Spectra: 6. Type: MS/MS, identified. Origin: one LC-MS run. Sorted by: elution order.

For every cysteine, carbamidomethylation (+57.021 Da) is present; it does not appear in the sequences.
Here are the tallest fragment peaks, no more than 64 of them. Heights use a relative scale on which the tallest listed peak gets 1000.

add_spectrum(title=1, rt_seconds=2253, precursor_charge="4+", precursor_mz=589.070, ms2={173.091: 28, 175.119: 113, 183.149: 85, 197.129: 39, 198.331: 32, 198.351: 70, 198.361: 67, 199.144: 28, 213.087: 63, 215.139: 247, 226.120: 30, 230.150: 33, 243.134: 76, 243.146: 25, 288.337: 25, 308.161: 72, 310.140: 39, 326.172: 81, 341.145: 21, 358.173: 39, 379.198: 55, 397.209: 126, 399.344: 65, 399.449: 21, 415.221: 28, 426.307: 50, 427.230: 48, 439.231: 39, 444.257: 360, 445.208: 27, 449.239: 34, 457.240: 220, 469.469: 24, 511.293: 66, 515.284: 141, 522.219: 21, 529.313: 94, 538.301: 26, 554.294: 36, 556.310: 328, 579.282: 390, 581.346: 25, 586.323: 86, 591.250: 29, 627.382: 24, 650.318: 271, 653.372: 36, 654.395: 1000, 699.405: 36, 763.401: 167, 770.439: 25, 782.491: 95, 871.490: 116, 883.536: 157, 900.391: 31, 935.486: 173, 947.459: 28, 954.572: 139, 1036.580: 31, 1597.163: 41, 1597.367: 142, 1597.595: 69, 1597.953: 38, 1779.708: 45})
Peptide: DNKVVVPPDYGNTATKPIPATR, 0.90
Measured neutral mass: 2352.251 Da
Marked peaks: 175.119 is y1 +R, 444.257 is y4 +PAT, 654.395 is y6 +PI, 782.491 is y7 +K, 883.536 is y8 +T, 954.572 is y9 +A, 358.173 is b3 +DNK, 457.240 is b4 +V, 556.310 is b5 +V, 427.230 is y4-17, 341.145 is b3-17, 439.231 is b4-18, 538.301 is b5-18, 173.091 is TA internal, 197.129 is VP internal, 199.144 is VV internal, 213.087 is PD internal, 230.150 is TK internal, 243.146 is NK internal, 310.140 is PPD internal, 426.307 is KVVV internal

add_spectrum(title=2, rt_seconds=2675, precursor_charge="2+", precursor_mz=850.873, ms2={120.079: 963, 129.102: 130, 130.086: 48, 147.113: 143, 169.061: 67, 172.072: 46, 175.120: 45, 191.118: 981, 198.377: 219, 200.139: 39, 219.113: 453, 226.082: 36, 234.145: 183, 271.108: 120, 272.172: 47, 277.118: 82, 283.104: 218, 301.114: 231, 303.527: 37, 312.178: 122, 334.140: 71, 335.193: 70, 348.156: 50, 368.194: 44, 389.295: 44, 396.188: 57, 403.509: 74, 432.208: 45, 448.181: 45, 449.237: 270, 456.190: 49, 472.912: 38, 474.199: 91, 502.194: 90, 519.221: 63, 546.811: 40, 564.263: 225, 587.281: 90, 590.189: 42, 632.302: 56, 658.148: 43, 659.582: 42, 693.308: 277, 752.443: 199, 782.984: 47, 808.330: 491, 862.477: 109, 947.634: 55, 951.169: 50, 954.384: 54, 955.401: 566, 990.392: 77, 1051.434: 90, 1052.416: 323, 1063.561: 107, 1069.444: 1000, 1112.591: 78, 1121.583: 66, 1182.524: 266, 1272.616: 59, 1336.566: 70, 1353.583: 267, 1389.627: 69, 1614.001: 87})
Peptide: AFEGNINFDEDNTSK, 0.99
Measured neutral mass: 1699.731 Da
Marked peaks: 147.113 is y1 +K, 234.145 is y2 +S, 335.193 is y3 +T, 449.237 is y4 +N, 564.263 is y5 +D, 693.308 is y6 +E, 808.330 is y7 +D, 955.401 is y8 +F, 1069.444 is y9 +N, 1182.524 is y10 +I, 1353.583 is y12 +GN, 219.113 is b2 +AF, 348.156 is b3 +E, 519.221 is b5 +GN, 632.302 is b6 +I, 129.102 is y1-18, 130.086 is y1-17, 432.208 is y4-17, 1051.434 is y9-18, 1052.416 is y9-17, 1336.566 is y12-17, 502.194 is b5-17, 191.118 is a2, 172.072 is GN internal, 277.118 is FE internal, 334.140 is FEG internal, 448.181 is FEGN internal, 120.079 is imm. F
Likely also present: ENGQCSCLPNVIGPR/2 at m/z 850.90, with 175.120 is y1, 272.172 is y2, 301.114 is b3, 752.443 is y7, 1112.591 is y10, 1272.616 is y11

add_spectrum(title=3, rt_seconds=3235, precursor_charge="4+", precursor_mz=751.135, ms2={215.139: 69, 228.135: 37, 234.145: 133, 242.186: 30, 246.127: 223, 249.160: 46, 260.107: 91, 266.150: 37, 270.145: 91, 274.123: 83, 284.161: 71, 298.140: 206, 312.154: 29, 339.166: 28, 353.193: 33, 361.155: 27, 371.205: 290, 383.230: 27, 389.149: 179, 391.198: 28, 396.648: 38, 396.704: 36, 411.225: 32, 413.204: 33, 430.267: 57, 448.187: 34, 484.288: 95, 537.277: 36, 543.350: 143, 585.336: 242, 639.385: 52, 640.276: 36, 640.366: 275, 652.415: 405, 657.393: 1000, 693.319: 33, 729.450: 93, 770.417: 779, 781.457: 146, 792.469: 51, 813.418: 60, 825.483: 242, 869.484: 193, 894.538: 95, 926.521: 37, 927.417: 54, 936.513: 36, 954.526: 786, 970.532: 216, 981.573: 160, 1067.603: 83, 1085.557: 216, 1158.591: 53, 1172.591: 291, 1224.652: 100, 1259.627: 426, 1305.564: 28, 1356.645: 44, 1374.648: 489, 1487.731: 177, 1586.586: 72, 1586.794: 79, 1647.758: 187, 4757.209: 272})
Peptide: KLSTINPAELSTVCLDSSDTVGQTLHSK, 0.99
Measured neutral mass: 3000.511 Da
Marked peaks: 234.145 is y2 +SK, 371.205 is y3 +H, 484.288 is y4 +L, 585.336 is y5 +T, 770.417 is y7 +GQ, 869.484 is y8 +V, 970.532 is y9 +T, 1085.557 is y10 +D, 1172.591 is y11 +S, 1259.627 is y12 +S, 1374.648 is y13 +D, 1487.731 is y14 +L, 1647.758 is y15 +C, 242.186 is b2 +KL, 430.267 is b4 +ST, 543.350 is b5 +I, 657.393 is b6 +N, 825.483 is b8 +PA, 954.526 is b9 +E, 1067.603 is b10 +L, 353.193 is y3-18, 1356.645 is y13-18, 639.385 is b6-18, 640.366 is b6-17, 936.513 is b9-18, 215.139 is TI internal, 228.135 is IN internal, 246.127 is CL-28 internal, 260.107 is VC internal, 274.123 is CL internal, 298.140 is PAE internal, 361.155 is TVC internal, 389.149 is CLD internal, 411.225 is PAEL internal, 448.187 is STVC internal
Likely also present: IYNESIEPPILGR/2 at m/z 750.91, with 391.198 is b3, 652.415 is y6, 781.457 is y7, 894.538 is y8, 981.573 is y9, 1224.652 is y11

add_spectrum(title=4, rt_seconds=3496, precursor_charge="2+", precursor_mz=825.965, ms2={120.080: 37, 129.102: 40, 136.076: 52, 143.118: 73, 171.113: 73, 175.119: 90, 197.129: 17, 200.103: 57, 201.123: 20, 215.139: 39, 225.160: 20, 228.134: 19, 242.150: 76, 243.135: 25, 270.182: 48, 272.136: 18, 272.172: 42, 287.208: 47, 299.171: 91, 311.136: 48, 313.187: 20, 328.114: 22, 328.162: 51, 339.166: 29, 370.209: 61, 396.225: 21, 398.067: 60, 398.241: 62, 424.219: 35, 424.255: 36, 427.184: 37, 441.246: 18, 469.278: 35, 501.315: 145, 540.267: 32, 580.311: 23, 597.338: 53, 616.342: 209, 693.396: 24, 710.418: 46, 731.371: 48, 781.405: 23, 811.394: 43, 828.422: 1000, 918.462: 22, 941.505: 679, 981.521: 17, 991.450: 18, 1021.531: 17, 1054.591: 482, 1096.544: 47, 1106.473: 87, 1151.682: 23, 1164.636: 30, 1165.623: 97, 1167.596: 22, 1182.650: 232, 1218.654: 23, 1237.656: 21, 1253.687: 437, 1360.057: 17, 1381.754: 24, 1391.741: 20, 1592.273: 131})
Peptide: VGLQAQIIPDDVINR, 0.99
Measured neutral mass: 1649.915 Da
Marked peaks: 175.119 is y1 +R, 501.315 is y4 +VIN, 616.342 is y5 +D, 731.371 is y6 +D, 828.422 is y7 +P, 941.505 is y8 +I, 1054.591 is y9 +I, 1182.650 is y10 +Q, 1253.687 is y11 +A, 1381.754 is y12 +Q, 270.182 is b3 +VGL, 398.241 is b4 +Q, 469.278 is b5 +A, 597.338 is b6 +Q, 710.418 is b7 +I, 272.136 is y2-17, 811.394 is y7-17, 1164.636 is y10-18, 1165.623 is y10-17, 580.311 is b6-17, 693.396 is b7-17, 129.102 is a2, 143.118 is GL-28 internal, 171.113 is GL internal, 200.103 is QA internal, 228.134 is IN internal, 242.150 is LQ internal, 299.171 is GLQ internal, 313.187 is LQA internal, 328.114 is PDD internal, 328.162 is QAQ internal, 370.209 is GLQA internal, 427.184 is PDDV internal, 441.246 is LQAQ internal, 540.267 is PDDVI internal

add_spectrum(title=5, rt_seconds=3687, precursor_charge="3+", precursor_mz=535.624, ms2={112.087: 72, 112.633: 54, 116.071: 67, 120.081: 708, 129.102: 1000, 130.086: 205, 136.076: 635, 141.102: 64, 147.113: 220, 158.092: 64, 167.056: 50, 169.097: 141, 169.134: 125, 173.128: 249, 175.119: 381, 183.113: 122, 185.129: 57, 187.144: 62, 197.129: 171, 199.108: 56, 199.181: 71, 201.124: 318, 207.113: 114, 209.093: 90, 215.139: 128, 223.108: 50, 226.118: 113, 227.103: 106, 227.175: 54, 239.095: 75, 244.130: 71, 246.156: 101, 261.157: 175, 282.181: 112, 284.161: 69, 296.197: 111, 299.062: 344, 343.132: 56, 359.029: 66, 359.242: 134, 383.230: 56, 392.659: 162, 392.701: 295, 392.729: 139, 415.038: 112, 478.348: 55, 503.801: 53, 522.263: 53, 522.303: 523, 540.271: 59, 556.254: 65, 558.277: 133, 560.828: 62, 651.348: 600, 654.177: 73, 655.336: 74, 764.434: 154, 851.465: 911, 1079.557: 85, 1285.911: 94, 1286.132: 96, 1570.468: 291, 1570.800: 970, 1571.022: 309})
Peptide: LTVEDPVSLEYIAR, 0.99
Measured neutral mass: 1603.850 Da
Marked peaks: 175.119 is y1 +R, 246.156 is y2 +A, 359.242 is y3 +I, 522.303 is y4 +Y, 651.348 is y5 +E, 764.434 is y6 +L, 851.465 is y7 +S, 215.139 is b2 +LT, 558.277 is b5 +VED, 655.336 is b6 +P, 158.092 is y1-17, 197.129 is b2-18, 296.197 is b3-18, 540.271 is b5-18, 187.144 is a2, 284.161 is PVS internal, 112.087 is imm. R-17, 136.076 is imm. Y

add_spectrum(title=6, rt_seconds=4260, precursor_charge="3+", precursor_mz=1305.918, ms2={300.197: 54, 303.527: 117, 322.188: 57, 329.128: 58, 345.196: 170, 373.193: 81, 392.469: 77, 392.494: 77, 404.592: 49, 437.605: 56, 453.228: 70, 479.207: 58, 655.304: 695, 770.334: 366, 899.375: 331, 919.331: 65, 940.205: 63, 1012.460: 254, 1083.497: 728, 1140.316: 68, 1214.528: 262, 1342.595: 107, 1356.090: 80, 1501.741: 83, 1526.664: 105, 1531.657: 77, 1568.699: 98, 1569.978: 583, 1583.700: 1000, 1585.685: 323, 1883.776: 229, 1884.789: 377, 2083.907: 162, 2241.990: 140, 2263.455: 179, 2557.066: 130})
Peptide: MGAISQTNCNFAGSHVGVSIGEDGPSQMALEDMAMFR, 0.90
Measured neutral mass: 3914.732 Da
Marked peaks: 322.188 is y2 +FR, 453.228 is y3 +M, 655.304 is y5 +MA, 770.334 is y6 +D, 899.375 is y7 +E, 1012.460 is y8 +L, 1083.497 is y9 +A, 1214.528 is y10 +M, 1342.595 is y11 +Q, 1583.700 is y14 +GPS, 1884.789 is y17 +GED, 373.193 is b4, 345.196 is a4

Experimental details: Source species: Schistosoma mansoni. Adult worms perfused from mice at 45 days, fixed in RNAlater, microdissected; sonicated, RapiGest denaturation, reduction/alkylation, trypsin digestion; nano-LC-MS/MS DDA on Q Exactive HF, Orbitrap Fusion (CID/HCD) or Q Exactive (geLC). Recorded for this sample: material: esophageal fragment; time: adult, 45 days after mouse infection. Protease for the digest: trypsin.